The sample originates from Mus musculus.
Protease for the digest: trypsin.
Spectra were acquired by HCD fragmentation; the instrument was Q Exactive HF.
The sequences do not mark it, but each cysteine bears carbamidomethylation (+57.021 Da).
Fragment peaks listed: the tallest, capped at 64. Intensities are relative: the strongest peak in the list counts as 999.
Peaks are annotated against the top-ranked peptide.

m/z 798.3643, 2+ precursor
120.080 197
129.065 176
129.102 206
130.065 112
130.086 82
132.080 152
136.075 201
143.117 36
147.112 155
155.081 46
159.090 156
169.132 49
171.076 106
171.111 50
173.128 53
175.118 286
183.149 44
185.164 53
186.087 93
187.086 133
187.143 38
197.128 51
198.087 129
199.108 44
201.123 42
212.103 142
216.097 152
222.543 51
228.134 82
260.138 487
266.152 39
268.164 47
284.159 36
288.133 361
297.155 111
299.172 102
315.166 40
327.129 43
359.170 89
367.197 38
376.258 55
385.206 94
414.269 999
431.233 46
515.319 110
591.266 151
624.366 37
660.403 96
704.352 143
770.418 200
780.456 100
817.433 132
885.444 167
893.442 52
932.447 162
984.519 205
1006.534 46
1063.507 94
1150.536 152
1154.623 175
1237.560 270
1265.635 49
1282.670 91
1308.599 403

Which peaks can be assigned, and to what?
immonium W (159.090) | y(1) (175.118) | a(2) (260.138) | b(2) (288.133) | b(3) (359.170) | y(4) (431.233) | y(5) (591.266) | y(6) (704.352) | y(7) (817.433) | y(8) (932.447) | y(9) (1063.507) | y(10) (1150.536) | y(11) (1237.560) | y(12) (1308.599)

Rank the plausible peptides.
{"TWASSMDLLCAANR": "firm"}